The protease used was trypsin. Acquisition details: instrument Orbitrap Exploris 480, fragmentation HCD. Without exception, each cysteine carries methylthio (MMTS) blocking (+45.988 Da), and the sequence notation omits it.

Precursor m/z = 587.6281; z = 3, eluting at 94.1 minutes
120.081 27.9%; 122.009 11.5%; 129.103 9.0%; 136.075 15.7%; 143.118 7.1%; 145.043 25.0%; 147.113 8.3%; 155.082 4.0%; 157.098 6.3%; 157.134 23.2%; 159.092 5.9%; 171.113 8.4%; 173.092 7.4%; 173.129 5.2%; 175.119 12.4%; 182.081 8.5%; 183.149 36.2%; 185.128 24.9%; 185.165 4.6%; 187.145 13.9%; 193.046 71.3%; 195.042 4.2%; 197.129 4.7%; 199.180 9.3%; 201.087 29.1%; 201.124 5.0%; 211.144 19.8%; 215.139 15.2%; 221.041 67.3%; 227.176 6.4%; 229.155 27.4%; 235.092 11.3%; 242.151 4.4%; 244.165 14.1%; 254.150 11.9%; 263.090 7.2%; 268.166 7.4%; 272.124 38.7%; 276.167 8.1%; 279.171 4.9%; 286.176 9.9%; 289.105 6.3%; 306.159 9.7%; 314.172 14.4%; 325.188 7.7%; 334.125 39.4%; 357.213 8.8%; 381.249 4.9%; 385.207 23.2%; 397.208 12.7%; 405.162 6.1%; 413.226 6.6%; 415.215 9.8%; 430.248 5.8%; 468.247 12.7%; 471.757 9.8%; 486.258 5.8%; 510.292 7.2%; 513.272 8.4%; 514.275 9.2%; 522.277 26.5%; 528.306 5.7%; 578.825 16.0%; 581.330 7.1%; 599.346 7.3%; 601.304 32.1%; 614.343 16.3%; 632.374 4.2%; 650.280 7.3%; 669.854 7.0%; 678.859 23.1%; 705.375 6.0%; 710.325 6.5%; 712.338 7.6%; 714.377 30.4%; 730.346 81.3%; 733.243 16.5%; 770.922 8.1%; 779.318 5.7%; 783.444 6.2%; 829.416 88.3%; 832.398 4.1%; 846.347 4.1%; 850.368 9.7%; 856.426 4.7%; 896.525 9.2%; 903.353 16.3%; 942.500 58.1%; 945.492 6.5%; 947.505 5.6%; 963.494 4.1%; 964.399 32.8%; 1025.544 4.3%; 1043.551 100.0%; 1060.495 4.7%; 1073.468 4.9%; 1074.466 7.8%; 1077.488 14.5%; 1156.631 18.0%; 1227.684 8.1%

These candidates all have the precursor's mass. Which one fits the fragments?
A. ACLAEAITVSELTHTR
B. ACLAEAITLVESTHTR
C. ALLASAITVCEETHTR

Answer: B (ACLAEAITLVESTHTR).

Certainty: 99%
Fragment matches:
mz,ion
1043.551,y9
829.416,y7
730.346,y6
193.046,a2
221.041,b2
942.500,y8
334.125,b3
272.124,int. AEA
601.304,y5
714.377,y13++
201.087,int. AE
522.277,y9++
185.128,int. LA
157.134,int. LA-CO
385.207,int. LAEA
678.859,y12++
1156.631,y10
614.343,y11++
578.825,y10++
215.139,int. IT
314.172,int. LAE
187.145,int. IT-CO
175.119,y1
235.092,int. CL-CO
286.176,int. AIT
415.215,y7++
471.757,y8++
514.275,y4
513.272,y9-H2O++
770.922,y14++
276.167,y2
712.338,y6-H2O
173.092,int. AE-CO
268.166,int. AIT-H2O
263.090,int. CL
669.854,y12-H2O++
413.226,y3
405.162,b4
705.375,y13-H2O++
197.129,int. IT-H2O
1025.544,y9-H2O